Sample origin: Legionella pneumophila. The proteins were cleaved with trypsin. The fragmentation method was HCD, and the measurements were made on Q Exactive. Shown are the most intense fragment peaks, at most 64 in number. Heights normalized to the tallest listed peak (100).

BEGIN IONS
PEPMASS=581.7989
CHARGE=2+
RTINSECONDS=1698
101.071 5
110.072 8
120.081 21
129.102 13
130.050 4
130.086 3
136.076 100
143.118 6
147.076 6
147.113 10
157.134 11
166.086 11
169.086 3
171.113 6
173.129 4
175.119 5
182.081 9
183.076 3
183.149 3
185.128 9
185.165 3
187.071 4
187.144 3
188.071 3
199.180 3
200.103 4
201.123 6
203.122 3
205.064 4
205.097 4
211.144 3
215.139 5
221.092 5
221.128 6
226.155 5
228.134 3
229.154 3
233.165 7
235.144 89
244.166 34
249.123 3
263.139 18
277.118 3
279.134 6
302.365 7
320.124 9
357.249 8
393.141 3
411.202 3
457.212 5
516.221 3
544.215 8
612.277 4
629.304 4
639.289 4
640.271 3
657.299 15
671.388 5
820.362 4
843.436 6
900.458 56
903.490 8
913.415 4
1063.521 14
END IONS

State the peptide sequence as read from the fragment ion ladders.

The 2+ precursor ion, m/z 581.7989, has neutral mass 1161.583 Da.

Stepping through the y ions from the C-terminus, beginning from water plus a proton (19.018):
y1 147.113: +128.095 = K
y2 244.166: +97.053 = P
y3 357.249: +113.083 = L/I
y5 671.388: +314.139 = a gap (could be Q + W, in either order)
y7 843.436: +172.048 = a gap (could be D + G, in either order)
y8 900.458: +57.022 = G
y9 1063.521: +163.063 = Y
What remains between the final y ion and the whole peptide (MH+)? 99.07 = V

Sequence with mass gaps: VYG[172.048 Da][314.139 Da]LPK. L stands for leucine or isoleucine, which have the same mass.

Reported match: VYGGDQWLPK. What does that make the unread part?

The gap of 172.048 is GD, calculated 172.048.
The gap of 314.139 is QW, calculated 314.138.
Calculated mass 1161.582 Da; observed 1161.583 Da.

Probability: 99%
Fragment matches: y1 at 147.113; y2 at 244.166; y3 at 357.249; y5 at 671.388; y7 at 843.436; y8 at 900.458; y9 at 1063.521; b2 at 263.139; y1-H2O at 129.102; y1-NH3 at 130.086; y2-H2O at 226.155; a2 at 235.144; LP-CO internal at 183.149; LP internal at 211.144; YG internal at 221.092; YGGD internal at 393.141; immonium Q at 101.071; immonium Y at 136.076